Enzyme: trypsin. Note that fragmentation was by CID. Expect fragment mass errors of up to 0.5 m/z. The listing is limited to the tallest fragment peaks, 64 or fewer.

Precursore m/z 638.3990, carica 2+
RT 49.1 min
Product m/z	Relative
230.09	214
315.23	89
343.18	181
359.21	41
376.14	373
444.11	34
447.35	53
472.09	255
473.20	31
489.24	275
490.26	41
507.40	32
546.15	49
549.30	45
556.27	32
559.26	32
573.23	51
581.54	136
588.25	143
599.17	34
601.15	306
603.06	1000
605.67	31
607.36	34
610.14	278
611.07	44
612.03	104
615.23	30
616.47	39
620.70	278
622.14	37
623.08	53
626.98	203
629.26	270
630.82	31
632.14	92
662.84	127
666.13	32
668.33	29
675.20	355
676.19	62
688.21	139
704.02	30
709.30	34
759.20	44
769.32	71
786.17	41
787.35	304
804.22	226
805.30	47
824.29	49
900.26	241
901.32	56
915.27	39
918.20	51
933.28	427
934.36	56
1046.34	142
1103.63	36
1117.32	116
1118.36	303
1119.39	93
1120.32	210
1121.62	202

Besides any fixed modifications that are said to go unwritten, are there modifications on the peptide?
Yes, this peptide has a TMT 6/10/11-plex tag on the N-terminus and a TMT 6/10/11-plex tag on K7.

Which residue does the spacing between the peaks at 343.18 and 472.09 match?
The residue mass of glutamate (E) is 129.04, which matches the gap of 128.91.

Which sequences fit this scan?
1. [TMT6plex]-IEESVIK[TMT6plex] (prob. 0.98)

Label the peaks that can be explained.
{"315.23": "a1", "343.18": "b1", "359.21": "y1-NH3", "376.14": "y1", "444.11": "a2", "472.09": "b2", "473.20": "b2 isotope", "489.24": "y2", "490.26": "y2 isotope", "573.23": "a3", "588.25": "y3", "601.15": "b3", "629.26": "prec-H2O²⁺", "675.20": "y4", "676.19": "y4 isotope", "688.21": "b4", "769.32": "b5-H2O", "786.17": "y5-H2O", "787.35": "b5", "804.22": "y5", "805.30": "y5 isotope", "900.26": "b6", "901.32": "b6 isotope", "915.27": "y6-H2O", "933.28": "y6", "934.36": "y6 isotope"}

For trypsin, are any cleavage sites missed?
No, none.